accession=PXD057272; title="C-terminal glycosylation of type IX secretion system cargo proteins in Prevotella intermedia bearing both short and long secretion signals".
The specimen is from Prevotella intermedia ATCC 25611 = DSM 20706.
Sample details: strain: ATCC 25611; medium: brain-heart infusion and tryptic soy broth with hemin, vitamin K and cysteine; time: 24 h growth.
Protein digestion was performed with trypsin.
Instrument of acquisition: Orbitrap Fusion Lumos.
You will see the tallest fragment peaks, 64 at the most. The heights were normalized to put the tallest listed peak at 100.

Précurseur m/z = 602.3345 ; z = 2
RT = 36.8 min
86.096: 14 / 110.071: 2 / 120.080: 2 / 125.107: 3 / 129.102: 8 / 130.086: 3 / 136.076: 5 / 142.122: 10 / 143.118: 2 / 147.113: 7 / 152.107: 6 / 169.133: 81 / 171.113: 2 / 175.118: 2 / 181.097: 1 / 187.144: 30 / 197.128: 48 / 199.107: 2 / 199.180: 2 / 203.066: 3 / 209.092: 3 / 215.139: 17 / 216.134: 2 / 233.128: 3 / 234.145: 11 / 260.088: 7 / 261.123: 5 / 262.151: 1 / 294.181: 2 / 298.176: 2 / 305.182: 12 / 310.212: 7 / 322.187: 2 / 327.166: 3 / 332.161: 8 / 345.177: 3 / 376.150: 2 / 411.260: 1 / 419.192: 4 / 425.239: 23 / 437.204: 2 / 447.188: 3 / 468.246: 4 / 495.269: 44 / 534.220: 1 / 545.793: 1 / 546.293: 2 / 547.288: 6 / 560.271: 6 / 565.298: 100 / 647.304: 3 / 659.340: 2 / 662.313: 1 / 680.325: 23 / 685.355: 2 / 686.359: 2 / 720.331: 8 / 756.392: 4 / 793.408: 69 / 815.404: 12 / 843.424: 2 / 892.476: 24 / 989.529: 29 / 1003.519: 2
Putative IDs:
  LTPVLDPYASK, 99%
Modified residues: none
Molecular formula: C56H90N12O17
Calculated monoisotopic mass: 1202.6547 Da
Error: -0.2 ppm
Bond coverage: 10 of 10
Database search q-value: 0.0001
Ions assigned:
| m/z | ion |
|---|---|
| 86.10 | L/I immonium |
| 129.10 | y1-H2O |
| 130.09 | y1-NH3 |
| 136.08 | Y immonium |
| 147.11 | y1 |
| 171.11 | int. TP-CO |
| 181.10 | int. TP-H2O |
| 187.14 | a2 |
| 197.13 | b2-H2O |
| 199.11 | int. TP |
| 215.14 | b2 |
| 216.13 | y2-H2O |
| 233.13 | int. PY-CO |
| 234.15 | y2 |
| 261.12 | int. PY |
| 294.18 | b3-H2O |
| 298.18 | int. TPV |
| 305.18 | y3 |
| 310.21 | int. PVL |
| 332.16 | int. PYA |
| 376.15 | int. DPY |
| 411.26 | b4 |
| 419.19 | int. PYAS |
| 425.24 | int. PVLD |
| 447.19 | int. DPYA |
| 468.25 | y4 |
| 495.27 | y9 2+ |
| 545.79 | y10 2+ |
| 546.29 | y10 2+ isotope |
| 547.29 | y5-H2O |
| 565.30 | y5 |
| 662.31 | y6-H2O |
| 680.33 | y6 |
| 685.36 | int. PVLDPY |
| 793.41 | y7 |
| 892.48 | y8 |
| 989.53 | y9 |